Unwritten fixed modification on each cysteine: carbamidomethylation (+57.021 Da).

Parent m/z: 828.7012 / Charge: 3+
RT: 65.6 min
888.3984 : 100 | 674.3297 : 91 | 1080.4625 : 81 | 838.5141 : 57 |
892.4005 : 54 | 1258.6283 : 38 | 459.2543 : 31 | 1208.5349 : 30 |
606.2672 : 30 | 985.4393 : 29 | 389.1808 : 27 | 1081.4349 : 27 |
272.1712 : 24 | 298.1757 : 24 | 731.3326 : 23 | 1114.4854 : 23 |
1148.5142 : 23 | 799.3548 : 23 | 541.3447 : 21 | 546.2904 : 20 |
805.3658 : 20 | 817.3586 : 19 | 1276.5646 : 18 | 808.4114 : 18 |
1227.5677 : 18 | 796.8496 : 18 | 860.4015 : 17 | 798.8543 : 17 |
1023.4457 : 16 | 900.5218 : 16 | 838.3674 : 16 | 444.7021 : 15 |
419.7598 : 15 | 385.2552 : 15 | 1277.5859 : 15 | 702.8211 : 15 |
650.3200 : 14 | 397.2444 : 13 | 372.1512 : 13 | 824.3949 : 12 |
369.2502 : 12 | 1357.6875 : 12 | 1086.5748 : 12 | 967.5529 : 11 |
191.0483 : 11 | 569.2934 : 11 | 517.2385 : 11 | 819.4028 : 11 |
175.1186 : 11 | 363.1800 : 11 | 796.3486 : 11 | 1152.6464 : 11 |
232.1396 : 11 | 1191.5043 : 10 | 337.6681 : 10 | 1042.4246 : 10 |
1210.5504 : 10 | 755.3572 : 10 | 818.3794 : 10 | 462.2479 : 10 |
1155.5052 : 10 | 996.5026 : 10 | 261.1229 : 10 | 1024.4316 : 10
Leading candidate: RNSM[+15.9949]TPNAPYQQGMSMPDVMGR, 99%
Modified residues: oxidation on M4
Molecular formula: C100H162N32O34S4
Error: +0.1 ppm
Peak annotations:
y_1 175.12
y_2 232.14
internal PY 261.12
y_6^2 337.67
y_3 363.18
internal PYQ 389.18
b_8^2 444.70
y_4 462.25
internal PYQQ 517.24
b_5 606.27
y_6 674.33
b_12^2 702.82
b_13^2 731.33
b_14^2 796.85
y_14^2 798.85
b_7-H2O 799.35
y_7 805.37
b_7 817.36
b_8-CH4SO 824.39
a_8 860.40
b_8 888.40
y_8 892.40
b_9 985.44
y_9 1023.45
y_10 1080.46
b_10 1148.51
b_21^2 1155.51
y_11-NH3 1191.50
y_11 1208.53
b_11 1276.56

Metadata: The sample originates from Homo sapiens. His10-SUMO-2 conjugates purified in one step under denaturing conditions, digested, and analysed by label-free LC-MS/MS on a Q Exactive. Conditions of this sample: strain: U2OS; treatment: untreated; time: 0 h; extract: His10-SUMO-2 conjugate purification (denaturing). Protease used: trypsin. These are HCD spectra.